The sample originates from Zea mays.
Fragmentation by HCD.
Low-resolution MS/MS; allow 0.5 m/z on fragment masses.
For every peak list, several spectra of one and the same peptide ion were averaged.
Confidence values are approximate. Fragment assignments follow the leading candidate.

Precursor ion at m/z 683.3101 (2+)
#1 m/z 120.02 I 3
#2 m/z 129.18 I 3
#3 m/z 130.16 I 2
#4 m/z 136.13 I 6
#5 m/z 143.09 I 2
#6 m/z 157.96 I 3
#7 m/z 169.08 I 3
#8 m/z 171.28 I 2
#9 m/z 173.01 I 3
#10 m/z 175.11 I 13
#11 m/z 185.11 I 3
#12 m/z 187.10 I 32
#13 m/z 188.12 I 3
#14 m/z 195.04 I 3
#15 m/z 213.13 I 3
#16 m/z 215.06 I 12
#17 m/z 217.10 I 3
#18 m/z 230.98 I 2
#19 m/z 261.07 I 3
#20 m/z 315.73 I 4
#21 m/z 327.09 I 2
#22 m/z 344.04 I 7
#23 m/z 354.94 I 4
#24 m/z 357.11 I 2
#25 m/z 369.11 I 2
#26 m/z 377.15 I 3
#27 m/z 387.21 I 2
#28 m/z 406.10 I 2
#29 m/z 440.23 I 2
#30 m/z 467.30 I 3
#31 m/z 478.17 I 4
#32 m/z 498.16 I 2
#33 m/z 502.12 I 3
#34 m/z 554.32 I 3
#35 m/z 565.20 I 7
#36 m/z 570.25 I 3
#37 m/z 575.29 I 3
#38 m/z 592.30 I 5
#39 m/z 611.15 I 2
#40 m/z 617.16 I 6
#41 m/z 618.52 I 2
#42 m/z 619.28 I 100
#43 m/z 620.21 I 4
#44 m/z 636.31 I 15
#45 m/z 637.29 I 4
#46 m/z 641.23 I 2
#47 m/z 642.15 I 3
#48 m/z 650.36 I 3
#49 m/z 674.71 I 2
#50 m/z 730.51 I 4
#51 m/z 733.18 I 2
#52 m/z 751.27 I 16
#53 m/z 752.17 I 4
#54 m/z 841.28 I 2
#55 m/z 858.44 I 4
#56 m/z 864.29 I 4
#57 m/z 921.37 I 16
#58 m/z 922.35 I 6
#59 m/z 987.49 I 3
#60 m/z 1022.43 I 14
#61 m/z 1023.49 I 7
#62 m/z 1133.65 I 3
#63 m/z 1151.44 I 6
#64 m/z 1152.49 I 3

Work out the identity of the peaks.
619.28 (y_6-NH3), 187.10 (a_2), 751.27 (y_7), 921.37 (y_9), 636.31 (y_6), 1022.43 (y_10), 175.11 (y_1), 215.06 (b_2), 1023.49 (y_10 M+1), 565.20 (y_5), 344.04 (b_3), 1151.44 (y_11), 922.35 (y_9 M+1), 864.29 (y_8), 478.17 (y_4), 620.21 (y_6-NH3 M+1), 752.17 (y_7 M+1), 637.29 (y_6 M+1), 502.12 (b_5), 1152.49 (y_11 M+1), 377.15 (y_3), 733.18 (y_7-H2O)

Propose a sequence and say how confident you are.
{"DVETGLDASTSDR": "very high"}

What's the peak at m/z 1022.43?
m/z 1022.43: y_10, the last 10 residues (TGLDASTSDR), charge 1+.